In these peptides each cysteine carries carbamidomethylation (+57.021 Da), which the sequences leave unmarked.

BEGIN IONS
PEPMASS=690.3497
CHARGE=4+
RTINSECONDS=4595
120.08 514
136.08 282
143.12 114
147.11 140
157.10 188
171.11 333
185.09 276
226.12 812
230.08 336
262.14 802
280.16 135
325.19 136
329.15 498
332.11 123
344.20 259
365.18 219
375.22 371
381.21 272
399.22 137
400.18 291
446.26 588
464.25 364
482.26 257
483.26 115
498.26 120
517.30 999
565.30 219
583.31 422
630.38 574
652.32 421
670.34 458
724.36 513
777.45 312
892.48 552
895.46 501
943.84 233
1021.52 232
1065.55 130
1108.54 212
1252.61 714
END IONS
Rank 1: PSPTVTSPQVAVNDIGSSEDFLAAIDK (confidence 99%)
PTMs: none; Elemental formula: C120H192N30O44; Mass error: -0.4 ppm; Intensity explained: 86%; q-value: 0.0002; Source protein: Small ribosomal subunit protein bS1 (rpsA, P9WH43); Location: 2-28; Neutral mass: 2757.370 Da
Explained peaks: y5 = 517.30, internal PQ = 226.12, y2 = 262.14, y12 = 1252.61, y4 = 446.26, y6 = 630.38, y8 = 892.48, imm F = 120.08, b9 = 895.46, internal VND = 329.15, b7 = 670.34, b6 = 583.31, b7-H2O = 652.32, y3 = 375.22, b5-H2O = 464.25, internal ND = 230.08, internal VA = 171.11, y7 = 777.45, internal AVND = 400.18, b2 = 185.09, b5 = 482.26, y9 = 1021.52, b6-H2O = 565.30, b4-H2O = 365.18, y10 = 1108.54, a2 = 157.10, y1 = 147.11, internal PTVT = 399.22, internal PQV = 325.19, b11 = 1065.55, internal SED = 332.11, internal VA-CO = 143.12

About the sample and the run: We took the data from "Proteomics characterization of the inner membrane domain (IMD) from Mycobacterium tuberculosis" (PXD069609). The material is from Mycobacterium tuberculosis TBR27. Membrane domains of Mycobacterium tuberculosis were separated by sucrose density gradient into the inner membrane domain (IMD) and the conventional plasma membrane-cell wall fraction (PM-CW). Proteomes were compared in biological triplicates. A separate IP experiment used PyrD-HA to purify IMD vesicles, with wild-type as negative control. The sample: material: inner membrane domain fraction; medium: Middlebrook 7H9 with OADC. The sample was digested using trypsin. MS used: Q Exactive.